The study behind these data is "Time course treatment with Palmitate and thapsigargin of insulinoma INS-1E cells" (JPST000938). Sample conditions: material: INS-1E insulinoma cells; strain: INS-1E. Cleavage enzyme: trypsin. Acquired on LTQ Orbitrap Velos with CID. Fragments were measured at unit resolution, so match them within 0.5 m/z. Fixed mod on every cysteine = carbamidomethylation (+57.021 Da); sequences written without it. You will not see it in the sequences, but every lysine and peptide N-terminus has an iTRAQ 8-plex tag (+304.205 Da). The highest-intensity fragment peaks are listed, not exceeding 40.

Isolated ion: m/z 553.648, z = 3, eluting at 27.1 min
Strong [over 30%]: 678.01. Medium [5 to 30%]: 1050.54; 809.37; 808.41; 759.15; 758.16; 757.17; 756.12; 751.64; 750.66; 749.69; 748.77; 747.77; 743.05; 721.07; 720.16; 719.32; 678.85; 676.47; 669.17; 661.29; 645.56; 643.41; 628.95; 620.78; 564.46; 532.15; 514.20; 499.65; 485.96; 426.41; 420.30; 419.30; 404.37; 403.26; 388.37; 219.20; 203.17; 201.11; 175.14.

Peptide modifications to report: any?
No, none.

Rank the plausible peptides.
NKFEEVER 99%

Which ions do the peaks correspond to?
175.14 (y1); 403.26 (y3); 404.37 (y3 M+1); 419.30 (b1); 420.30 (b1 M+1); 426.41 (b2(2+)); 532.15 (y4); 564.46 (b4(2+)); 620.78 (y7(2+)); 628.95 (b5(2+)); 643.41 (y5-H2O); 661.29 (y5); 678.01 (b6(2+)); 743.05 (b7(2+)); 808.41 (y6); 809.37 (y6 M+1)